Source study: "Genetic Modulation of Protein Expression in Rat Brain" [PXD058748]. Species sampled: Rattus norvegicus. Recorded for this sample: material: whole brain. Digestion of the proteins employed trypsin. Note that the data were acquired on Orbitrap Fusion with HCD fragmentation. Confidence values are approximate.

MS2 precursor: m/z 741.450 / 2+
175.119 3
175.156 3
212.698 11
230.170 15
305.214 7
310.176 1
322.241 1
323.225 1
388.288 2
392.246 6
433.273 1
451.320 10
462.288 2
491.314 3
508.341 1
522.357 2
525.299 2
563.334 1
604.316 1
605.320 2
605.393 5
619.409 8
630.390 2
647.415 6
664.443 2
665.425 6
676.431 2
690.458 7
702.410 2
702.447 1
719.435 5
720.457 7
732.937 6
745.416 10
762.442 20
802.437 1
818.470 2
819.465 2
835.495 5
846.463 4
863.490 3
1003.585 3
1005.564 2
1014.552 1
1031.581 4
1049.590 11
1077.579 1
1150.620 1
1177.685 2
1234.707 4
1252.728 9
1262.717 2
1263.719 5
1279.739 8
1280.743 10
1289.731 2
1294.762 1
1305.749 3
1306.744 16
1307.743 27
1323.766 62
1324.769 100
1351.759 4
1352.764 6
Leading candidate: (tmtpro)-SVRDTPAK(tmtpro)
Probability: 0.99
Also possible: none found
PTMs: a TMTpro tag on the N-terminus and a TMTpro tag on K8
Chemical formula: C52[13C]14H114N14[15N]4O19
Bonds covered: 7 of 7
Protein: Nucleophosmin (Npm1, P13084)
Assigned peaks:
305.214  cleaved tag
392.246  b1
451.320  y1
491.314  b2
522.357  y2
619.409  y3
630.390  b3-NH3
647.415  b3
702.447  y4-H2O
720.457  y4
732.937  precursor-NH3^2+
745.416  b4-NH3
762.442  b4
835.495  a5
846.463  b5-NH3
863.490  b5
1003.585  a7
1014.552  b7-NH3
1031.581  b7